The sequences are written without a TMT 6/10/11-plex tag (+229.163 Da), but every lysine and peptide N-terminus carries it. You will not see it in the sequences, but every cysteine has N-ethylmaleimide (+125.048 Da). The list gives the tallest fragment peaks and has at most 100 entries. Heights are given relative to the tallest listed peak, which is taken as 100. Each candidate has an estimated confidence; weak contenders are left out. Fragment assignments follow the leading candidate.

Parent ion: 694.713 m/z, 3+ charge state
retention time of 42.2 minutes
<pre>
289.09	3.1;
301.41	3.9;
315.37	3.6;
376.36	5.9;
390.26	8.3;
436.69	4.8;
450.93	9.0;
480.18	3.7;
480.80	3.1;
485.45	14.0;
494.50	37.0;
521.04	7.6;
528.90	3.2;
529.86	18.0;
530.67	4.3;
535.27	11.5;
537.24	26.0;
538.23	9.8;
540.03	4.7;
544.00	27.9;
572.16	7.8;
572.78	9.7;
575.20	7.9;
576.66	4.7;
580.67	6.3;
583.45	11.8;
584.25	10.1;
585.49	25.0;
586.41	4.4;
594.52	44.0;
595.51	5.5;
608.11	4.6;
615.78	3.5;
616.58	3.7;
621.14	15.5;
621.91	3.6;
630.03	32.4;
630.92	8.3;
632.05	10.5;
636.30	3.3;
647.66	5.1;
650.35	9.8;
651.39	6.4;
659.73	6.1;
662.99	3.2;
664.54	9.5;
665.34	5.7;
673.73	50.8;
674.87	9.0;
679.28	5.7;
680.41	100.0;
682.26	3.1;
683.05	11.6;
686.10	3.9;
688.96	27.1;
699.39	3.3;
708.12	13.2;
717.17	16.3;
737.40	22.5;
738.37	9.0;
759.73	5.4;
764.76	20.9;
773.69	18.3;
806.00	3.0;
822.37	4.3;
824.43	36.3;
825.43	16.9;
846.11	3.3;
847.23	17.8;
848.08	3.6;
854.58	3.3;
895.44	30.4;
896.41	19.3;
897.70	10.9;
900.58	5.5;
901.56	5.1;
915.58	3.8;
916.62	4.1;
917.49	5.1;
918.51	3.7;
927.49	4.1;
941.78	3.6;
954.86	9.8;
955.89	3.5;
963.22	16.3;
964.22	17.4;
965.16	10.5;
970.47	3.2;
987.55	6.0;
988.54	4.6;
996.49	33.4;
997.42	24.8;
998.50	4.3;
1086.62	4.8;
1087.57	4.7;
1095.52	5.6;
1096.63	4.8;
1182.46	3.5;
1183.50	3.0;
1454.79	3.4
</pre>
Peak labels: 289.09: y3; 390.26: y4; 450.93: b6 2+; 494.50: b7 2+; 537.24: y5; 538.23: y5 M+1; 544.00: b8 2+; 585.49: b9-H2O 2+; 594.52: b9 2+; 630.03: b10 2+; 650.35: y6; 664.54: b11-H2O 2+; 673.73: b11 2+; 688.96: parent-H2O 3+; 717.17: b12 2+; 737.40: y7; 738.37: y7 M+1; 773.69: b13 2+; 824.43: y8; 825.43: y8 M+1; 847.23: b14 2+; 895.44: y9; 896.41: y9 M+1; 897.70: b15 2+; 900.58: b6; 954.86: b17 2+; 970.47: b7-NH3; 987.55: b7; 988.54: b7 M+1; 996.49: y10; 997.42: y10 M+1; 1086.62: b8; 1095.52: y11; 1096.63: y11 M+1
Peptide: RNETGLSVTASSLFTGGR
Certainty: confident, 99%
Calculated monoisotopic mass: 2081.1068 Da; Matched intensity: 54%; Protein: Hormone-sensitive lipase (Lipe, P54310); Location: 197-214; Species: Mus musculus

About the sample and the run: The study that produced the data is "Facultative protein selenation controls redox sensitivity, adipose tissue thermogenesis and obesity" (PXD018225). The sample was taken from Mus musculus. Proteolysis: trypsin. For these measurements the instrument was LTQ Orbitrap Velos and fragmentation was done by CID. Fragment masses are of low resolution, good to about 0.5 m/z.